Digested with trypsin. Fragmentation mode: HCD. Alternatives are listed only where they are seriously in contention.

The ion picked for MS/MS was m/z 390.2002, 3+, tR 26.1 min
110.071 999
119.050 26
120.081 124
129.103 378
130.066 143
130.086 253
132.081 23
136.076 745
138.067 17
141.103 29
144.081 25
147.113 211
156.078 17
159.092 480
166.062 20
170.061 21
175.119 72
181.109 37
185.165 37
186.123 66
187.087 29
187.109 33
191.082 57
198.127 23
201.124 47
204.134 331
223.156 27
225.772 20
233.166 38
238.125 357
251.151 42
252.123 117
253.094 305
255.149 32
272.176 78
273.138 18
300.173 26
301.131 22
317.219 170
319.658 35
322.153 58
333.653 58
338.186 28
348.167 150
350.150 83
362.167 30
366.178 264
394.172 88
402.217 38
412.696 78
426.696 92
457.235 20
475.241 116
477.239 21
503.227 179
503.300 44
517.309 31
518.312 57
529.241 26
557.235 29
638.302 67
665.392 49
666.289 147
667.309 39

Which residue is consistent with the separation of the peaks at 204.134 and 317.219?
A gap of 113.085 fits leucine or isoleucine (L/I), residue mass 113.084.

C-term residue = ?
It is lysine (K).

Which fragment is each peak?
147.113 [y1 +K]; 204.134 [y2 +G]; 317.219 [y3 +L]; 503.300 [y4 +W]; 402.217 [y6 2+ +HY]; 253.094 [b2 +HD]; 366.178 [b3 +I]; 252.123 [b4 2+ +H]; 333.653 [b5 2+ +Y]; 426.696 [b6 2+ +W]; 129.103 [y1-H2O]; 130.086 [y1-NH3]; 186.123 [y2-H2O]; 187.109 [y2-NH3]; 348.167 [b3-H2O]; 338.186 [a3]; 223.156 [int IH-CO]; 251.151 [int IH]; 272.176 [int WL-CO]; 273.138 [int HY-CO]; 300.173 [int WL]; 301.131 [int HY]; 322.153 [int YW-CO]; 350.150 [int YW]; 529.241 [int DIHY]; 110.071 [H immonium]; 136.076 [Y immonium]; 159.092 [W immonium]

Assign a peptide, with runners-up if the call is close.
{"HDIHYWLGK": "99%"}